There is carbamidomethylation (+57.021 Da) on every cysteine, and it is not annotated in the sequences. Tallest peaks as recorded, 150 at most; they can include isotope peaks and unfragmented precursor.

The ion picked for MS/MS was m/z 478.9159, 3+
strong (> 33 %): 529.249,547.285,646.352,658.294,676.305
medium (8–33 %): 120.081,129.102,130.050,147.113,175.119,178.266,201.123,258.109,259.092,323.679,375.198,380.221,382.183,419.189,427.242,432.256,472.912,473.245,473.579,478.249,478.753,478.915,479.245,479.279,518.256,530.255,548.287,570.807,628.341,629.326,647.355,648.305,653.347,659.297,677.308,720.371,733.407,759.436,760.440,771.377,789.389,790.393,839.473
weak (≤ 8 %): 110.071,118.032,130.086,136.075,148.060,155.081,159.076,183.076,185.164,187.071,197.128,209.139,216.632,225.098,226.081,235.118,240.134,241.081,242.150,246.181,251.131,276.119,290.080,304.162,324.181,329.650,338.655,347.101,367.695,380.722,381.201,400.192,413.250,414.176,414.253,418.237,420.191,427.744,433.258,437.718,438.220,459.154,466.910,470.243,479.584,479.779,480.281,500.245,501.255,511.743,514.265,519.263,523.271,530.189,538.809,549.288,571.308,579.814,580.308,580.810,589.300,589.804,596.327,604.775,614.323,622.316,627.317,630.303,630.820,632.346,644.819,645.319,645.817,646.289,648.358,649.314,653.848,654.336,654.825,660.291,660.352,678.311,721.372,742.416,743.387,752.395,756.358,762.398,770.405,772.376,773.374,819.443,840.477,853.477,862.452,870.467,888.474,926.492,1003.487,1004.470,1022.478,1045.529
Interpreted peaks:
147.113 y1 +K
432.256 y3 +RE
216.632 y3²⁺
547.285 y4 +D
646.352 y5 +V
323.679 y5²⁺
759.436 y6 +I
380.221 y6²⁺
596.327 y9²⁺ +RFE
653.347 y10²⁺ +N
400.192 b3 +ENR
676.305 b5 +FE
338.655 b5²⁺
789.389 b6 +I
1003.487 b8 +VD
644.819 b10²⁺ +RE
129.102 y1-H2O
130.086 y1-NH3
628.341 y5-H2O
629.326 y5-NH3
742.416 y6-NH3
870.467 y7-H2O
226.081 b2-H2O
382.183 b3-H2O
529.249 b4-H2O
658.294 b5-H2O
329.650 b5-H2O²⁺
771.377 b6-H2O
472.912 precursor-H2O³⁺
473.245 precursor-NH3³⁺
478.915 precursor³⁺
500.245 int VDRE
120.081 immonium F
324.181 y5²⁺ isotope
380.722 y6²⁺ isotope
433.258 y3 isotope
473.579 precursor-NH3³⁺ isotope
479.245 precursor³⁺ isotope
479.584 precursor³⁺ 2nd isotope
530.255 b4-H2O isotope
548.287 y4 isotope
549.288 y4 2nd isotope
645.319 b10²⁺ isotope
645.817 b10²⁺ 2nd isotope
647.355 y5 isotope
648.358 y5 2nd isotope
653.848 y10²⁺ isotope
659.297 b5-H2O isotope
677.308 b5 isotope
678.311 b5 2nd isotope
760.440 y6 isotope
772.376 b6-H2O isotope
773.374 b6-H2O 2nd isotope
790.393 b6 isotope
Ranked matches:
- ENRFEIVDREK (prob. 0.99)
Elemental formula: C61H99N19O21; Precursor mass error: -0.3 ppm; Explained intensity: 61%; Cleavages seen: 8 of 10; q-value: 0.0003; Source protein: Structural maintenance of chromosomes protein 4 (SMC4, Q12267); Protein positions: 358-368; Organism: Saccharomyces cerevisiae

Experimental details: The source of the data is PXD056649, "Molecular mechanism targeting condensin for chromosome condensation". The sample originates from Saccharomyces cerevisiae. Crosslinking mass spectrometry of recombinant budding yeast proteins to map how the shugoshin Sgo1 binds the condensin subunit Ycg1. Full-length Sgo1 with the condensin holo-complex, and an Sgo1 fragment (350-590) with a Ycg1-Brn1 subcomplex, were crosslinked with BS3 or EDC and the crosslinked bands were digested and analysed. Conditions of this sample: material: recombinant full-length Sgo1 with condensin holo-complex; treatment: BS3 crosslinking; extract: gel band, GluC then trypsin digest. Digestion of the proteins employed trypsin. Instrument used: Orbitrap Fusion Lumos.